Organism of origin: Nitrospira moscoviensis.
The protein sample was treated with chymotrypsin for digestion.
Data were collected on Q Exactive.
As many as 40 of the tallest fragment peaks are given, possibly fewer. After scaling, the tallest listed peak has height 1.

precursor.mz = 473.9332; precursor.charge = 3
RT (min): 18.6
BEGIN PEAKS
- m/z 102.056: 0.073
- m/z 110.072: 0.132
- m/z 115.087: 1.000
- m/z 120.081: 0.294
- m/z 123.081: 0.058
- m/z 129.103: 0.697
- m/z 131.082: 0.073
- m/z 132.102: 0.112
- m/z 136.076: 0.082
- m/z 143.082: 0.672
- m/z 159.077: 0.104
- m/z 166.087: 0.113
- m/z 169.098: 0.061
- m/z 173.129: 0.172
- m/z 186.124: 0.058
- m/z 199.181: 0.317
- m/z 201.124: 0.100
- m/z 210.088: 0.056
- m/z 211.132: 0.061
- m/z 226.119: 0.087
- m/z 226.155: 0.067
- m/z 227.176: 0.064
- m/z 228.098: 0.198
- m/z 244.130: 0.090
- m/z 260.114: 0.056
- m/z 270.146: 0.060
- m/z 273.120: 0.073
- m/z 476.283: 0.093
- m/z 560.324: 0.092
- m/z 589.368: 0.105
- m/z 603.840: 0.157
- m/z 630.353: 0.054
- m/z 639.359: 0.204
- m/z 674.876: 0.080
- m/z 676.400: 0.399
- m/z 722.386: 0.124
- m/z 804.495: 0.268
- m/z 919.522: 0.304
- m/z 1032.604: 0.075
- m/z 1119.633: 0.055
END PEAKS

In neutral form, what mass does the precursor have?
In daltons, 1418.778, from (m/z − 1.00728) × 3.

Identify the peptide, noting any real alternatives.
  AAASSLDKSLRTSL (0.99)

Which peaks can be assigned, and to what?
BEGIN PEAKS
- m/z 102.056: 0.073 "?"
- m/z 110.072: 0.132 "?"
- m/z 115.087: 1.000 "a2"
- m/z 120.081: 0.294 "?"
- m/z 123.081: 0.058 "?"
- m/z 129.103: 0.697 "?"
- m/z 131.082: 0.073 "AS-28 internal"
- m/z 132.102: 0.112 "y1"
- m/z 136.076: 0.082 "?"
- m/z 143.082: 0.672 "b2"
- m/z 159.077: 0.104 "AS internal"
- m/z 166.087: 0.113 "?"
- m/z 169.098: 0.061 "?"
- m/z 173.129: 0.172 "?"
- m/z 186.124: 0.058 "a3"
- m/z 199.181: 0.317 "?"
- m/z 201.124: 0.100 "y2-18"
- m/z 210.088: 0.056 "?"
- m/z 211.132: 0.061 "?"
- m/z 226.119: 0.087 "?"
- m/z 226.155: 0.067 "?"
- m/z 227.176: 0.064 "?"
- m/z 228.098: 0.198 "?"
- m/z 244.130: 0.090 "DK internal"
- m/z 260.114: 0.056 "?"
- m/z 270.146: 0.060 "?"
- m/z 273.120: 0.073 "?"
- m/z 476.283: 0.093 "y4"
- m/z 560.324: 0.092 "y10^2+"
- m/z 589.368: 0.105 "y5"
- m/z 603.840: 0.157 "y11^2+"
- m/z 630.353: 0.054 "y12-18^2+"
- m/z 639.359: 0.204 "y12^2+"
- m/z 674.876: 0.080 "y13^2+"
- m/z 676.400: 0.399 "y6"
- m/z 722.386: 0.124 "?"
- m/z 804.495: 0.268 "y7"
- m/z 919.522: 0.304 "y8"
- m/z 1032.604: 0.075 "y9"
- m/z 1119.633: 0.055 "y10"
END PEAKS

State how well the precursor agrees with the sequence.
Calculated m/z: 473.9316; error: +3.4 ppm.